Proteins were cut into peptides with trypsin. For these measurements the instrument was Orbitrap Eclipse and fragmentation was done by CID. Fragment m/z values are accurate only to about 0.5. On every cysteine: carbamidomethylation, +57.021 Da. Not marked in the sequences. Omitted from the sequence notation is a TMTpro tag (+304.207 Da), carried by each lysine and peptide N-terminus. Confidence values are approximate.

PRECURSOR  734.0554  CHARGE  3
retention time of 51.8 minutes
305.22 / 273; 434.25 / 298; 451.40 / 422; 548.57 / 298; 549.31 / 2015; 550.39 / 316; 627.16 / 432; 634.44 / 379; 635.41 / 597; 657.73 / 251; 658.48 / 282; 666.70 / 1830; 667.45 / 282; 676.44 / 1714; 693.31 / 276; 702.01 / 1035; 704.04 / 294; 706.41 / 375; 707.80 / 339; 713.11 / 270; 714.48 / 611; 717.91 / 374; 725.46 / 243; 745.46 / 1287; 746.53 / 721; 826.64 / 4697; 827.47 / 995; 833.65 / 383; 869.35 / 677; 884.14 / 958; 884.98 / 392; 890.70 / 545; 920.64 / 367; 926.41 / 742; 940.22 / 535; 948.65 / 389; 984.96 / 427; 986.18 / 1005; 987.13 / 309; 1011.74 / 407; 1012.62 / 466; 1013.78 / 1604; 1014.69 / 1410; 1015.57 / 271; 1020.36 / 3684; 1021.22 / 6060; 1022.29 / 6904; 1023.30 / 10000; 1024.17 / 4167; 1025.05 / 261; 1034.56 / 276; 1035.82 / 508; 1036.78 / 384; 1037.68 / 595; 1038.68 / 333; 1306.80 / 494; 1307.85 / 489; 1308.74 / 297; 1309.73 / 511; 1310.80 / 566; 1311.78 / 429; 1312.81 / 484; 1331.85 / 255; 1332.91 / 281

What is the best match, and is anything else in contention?
EDCCPGKPLNVFR
Conf.: 0.99

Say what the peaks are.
{"y2-NH3": 305.22, "b1": 434.25, "b2": 549.31, "b2 iso1": 550.39, "y9++": 666.70, "y6": 745.46, "y11++": 826.64, "b9++": 833.65, "b4": 869.35, "y12++": 884.14, "b10++": 890.70, "b11++": 940.22, "b12++": 1013.78, "b6": 1023.30, "b6 iso1": 1024.17, "y9": 1331.85}